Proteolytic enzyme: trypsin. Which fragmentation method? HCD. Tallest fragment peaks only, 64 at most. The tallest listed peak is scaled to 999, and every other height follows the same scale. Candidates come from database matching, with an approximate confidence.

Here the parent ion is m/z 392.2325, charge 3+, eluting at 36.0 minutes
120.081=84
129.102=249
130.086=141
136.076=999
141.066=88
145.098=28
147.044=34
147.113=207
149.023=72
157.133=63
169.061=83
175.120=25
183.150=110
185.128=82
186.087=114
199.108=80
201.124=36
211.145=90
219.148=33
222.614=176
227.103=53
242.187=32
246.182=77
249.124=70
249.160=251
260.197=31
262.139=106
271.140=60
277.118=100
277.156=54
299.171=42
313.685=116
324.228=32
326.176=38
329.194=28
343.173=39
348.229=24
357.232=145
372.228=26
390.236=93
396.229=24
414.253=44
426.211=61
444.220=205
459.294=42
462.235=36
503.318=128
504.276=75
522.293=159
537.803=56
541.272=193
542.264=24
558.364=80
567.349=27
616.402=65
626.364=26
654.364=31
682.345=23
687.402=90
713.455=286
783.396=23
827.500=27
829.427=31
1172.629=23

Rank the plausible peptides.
{"YLANPLIKDK": 0.99}

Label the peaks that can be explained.
136.08 (imm Y), 713.46 (y6), 249.16 (a2), 129.10 (y1-18), 147.11 (y1), 444.22 (b4-18), 541.27 (b5-18), 357.23 (y6^2+), 130.09 (y1-17), 503.32 (y4), 186.09 (int AN), 183.15 (int PL-28), 262.14 (y2), 390.24 (y3), 211.15 (int PL), 185.13 (int LA), 616.40 (y5), 157.13 (int LA-28), 277.16 (b2), 414.25 (y7^2+), 299.17 (int LAN), 462.24 (b4), 242.19 (int IK), 324.23 (int PLI), 654.36 (b6-18), 827.50 (y7), 567.35 (int PLIKD), 372.23 (y3-18), 542.26 (b5-17), 348.23 (y6-18^2+)

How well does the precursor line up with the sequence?
Calculated m/z: 392.2325; error: -0.1 ppm.

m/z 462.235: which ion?
You are looking at b4 at m/z 462.235, which corresponds to the first 4 residues (YLAN), charge 1+.

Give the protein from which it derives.
ATP synthase CF1 subunit delta (atpD, A0A6B7II28, Scytosiphon promiscuus), residues 60 to 69.

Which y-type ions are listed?
y1, y2, y3, y4, y5, y6 and y7.